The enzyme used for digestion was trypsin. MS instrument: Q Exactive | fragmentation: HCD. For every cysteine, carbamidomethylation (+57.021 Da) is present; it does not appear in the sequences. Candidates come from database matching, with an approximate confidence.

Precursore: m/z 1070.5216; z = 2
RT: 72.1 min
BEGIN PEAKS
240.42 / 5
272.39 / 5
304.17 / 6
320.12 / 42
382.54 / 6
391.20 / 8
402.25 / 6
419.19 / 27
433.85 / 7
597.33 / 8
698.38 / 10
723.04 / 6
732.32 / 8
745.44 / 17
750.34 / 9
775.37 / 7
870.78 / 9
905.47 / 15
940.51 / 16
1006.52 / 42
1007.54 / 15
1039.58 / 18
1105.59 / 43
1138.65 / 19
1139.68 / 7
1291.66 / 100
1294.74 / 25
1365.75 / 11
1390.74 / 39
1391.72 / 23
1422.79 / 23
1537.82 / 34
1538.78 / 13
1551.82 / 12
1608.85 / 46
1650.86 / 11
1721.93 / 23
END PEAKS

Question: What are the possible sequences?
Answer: SSGEELFVWVTCPFVLNR (90%)

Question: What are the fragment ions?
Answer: 402.25 (y3); 745.44 (y6); 905.47 (y7); 1006.52 (y8); 1105.59 (y9); 1291.66 (y10); 1390.74 (y11); 1537.82 (y12); 750.34 (b7); 732.32 (b7-H2O)

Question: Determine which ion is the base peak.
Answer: That's y10 at m/z 1291.66, in other words the last 10 residues (WVTCPFVLNR), charge 1+.